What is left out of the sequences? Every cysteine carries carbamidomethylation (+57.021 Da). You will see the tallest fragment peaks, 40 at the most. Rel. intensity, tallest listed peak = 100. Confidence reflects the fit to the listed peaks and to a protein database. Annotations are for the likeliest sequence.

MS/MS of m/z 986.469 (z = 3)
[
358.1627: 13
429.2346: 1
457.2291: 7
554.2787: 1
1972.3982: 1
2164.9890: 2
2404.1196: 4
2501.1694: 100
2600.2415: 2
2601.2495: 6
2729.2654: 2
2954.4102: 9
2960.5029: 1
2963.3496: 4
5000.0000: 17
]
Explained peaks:
2164.9890	y21
2404.1196	y24
2501.1694	y25
2600.2415	y26
2729.2654	y27
358.1627	b3
457.2291	b4
554.2787	b5
429.2346	a4
Possible peptides:
1) DIEVPPAASSATAFVDGGQTHPEAYSPSR (possible)

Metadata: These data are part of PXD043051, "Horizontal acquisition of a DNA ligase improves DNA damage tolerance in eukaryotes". Material from Adineta vaga was analysed. Sample details: material: whole animal soluble protein extract. The proteins were cleaved with trypsin. Recorded on timsTOF Pro.